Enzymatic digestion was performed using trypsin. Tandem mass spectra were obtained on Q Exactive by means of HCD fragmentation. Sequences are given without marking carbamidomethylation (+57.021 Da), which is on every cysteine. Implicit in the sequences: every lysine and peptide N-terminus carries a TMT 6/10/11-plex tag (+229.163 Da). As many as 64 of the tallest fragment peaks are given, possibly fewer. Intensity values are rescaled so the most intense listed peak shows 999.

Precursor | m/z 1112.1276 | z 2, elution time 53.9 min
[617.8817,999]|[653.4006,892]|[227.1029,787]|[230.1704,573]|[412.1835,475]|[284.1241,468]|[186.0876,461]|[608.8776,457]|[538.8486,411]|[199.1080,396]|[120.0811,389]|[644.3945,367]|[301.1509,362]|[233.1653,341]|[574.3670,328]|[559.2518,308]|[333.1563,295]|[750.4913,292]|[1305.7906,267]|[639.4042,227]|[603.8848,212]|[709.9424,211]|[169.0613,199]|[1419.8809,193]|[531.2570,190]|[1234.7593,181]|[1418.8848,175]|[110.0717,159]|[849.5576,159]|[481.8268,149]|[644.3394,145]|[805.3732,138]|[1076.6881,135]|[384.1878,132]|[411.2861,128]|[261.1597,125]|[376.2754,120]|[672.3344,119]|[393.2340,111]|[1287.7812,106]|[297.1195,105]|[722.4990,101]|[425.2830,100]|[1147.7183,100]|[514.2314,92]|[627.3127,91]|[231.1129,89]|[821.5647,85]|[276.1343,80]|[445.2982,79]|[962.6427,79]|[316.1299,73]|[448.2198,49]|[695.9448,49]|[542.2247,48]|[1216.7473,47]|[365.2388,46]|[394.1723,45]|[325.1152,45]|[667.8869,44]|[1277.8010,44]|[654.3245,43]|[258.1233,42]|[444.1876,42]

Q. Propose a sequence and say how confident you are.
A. YKVLNASAIPEGQFID
How sure: almost certain

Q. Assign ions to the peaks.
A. 120.0811 imm(F) | 230.1704 whole tag | 284.1241 internal PEG | 333.1563 internal GQF | 365.2388 a1 | 393.2340 b1 | 412.1835 internal PEGQ | 559.2518 internal PEGQF | 644.3945 b8-H2O++ | 653.4006 b8++ | 672.3344 internal PEGQFI | 709.9424 b9++ | 722.4990 a2 | 750.4913 b2 | 805.3732 y7 | 821.5647 a3 | 849.5576 b3 | 962.6427 b4 | 1076.6881 b5 | 1147.7183 b6 | 1216.7473 b7-H2O | 1234.7593 b7 | 1277.8010 a8 | 1287.7812 b8-H2O | 1305.7906 b8 | 1418.8848 b9 | 1419.8809 b9 isotope